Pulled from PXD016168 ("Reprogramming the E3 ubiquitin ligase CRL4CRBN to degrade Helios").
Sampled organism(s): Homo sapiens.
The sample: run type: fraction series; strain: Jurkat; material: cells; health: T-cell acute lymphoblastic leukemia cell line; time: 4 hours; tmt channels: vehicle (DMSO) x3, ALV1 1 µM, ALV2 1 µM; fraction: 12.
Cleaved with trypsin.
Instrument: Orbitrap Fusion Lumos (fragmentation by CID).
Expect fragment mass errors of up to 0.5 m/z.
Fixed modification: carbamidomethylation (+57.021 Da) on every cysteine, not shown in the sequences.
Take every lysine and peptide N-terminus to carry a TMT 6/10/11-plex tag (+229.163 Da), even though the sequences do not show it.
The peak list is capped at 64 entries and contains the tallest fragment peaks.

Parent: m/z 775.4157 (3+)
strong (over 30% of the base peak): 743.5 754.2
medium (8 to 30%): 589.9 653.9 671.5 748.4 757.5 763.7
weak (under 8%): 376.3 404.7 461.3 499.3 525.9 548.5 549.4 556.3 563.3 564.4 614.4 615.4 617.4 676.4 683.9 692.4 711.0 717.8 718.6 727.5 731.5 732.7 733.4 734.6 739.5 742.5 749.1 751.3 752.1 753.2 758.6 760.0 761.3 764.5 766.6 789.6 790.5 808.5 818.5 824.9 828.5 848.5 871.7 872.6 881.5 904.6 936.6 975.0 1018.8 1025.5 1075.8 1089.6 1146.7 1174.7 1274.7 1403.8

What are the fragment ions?
563.3	y4
676.4	y5
789.6	y6
1146.7	y9
1274.7	y10
671.5	b4
808.5	b5
589.9	b8^2+
653.9	b9^2+
711.0	b10^2+
824.9	b12^2+
881.5	b13^2+
1075.8	b16^2+

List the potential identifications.
1. EIAQHLEQQNDLLQM[Oxidation]IR: almost certain, 99%